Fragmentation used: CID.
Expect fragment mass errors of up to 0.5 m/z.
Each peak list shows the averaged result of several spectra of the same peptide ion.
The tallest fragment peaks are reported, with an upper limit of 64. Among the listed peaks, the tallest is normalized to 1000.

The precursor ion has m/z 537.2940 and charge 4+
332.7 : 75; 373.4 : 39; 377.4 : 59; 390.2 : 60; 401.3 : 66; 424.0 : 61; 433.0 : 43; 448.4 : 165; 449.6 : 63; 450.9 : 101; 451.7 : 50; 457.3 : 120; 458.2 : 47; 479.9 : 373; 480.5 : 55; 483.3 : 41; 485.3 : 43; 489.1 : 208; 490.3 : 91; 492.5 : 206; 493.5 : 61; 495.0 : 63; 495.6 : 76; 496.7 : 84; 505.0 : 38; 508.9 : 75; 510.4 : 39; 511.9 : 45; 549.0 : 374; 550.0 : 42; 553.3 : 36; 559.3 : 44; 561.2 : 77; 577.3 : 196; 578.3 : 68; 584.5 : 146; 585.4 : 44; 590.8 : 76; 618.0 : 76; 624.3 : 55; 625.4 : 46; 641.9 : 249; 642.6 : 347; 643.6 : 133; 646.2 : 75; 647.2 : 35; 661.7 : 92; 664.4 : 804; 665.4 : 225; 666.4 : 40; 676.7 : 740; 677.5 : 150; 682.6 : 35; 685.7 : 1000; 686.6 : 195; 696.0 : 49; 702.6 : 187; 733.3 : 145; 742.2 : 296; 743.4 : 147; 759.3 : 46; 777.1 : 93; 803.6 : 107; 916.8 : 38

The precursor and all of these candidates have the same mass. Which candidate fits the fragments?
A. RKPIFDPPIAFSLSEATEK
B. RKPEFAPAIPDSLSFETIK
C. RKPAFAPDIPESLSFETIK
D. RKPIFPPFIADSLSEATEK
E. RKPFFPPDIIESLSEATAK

Answer: D (RKPIFPPFIADSLSEATEK).

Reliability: firm, 99%
Peak annotations: b12++ at 685.7; y6 at 664.4; b12-H2O++ at 676.7; b9++ at 549.0; b13++ at 742.2; b11++ at 641.9; y6 13C at 665.4; b8++ at 492.5; y5 at 577.3; y4 at 448.4; b10++ at 584.5; y5 13C at 578.3; y3 at 377.4; y5-H2O at 559.3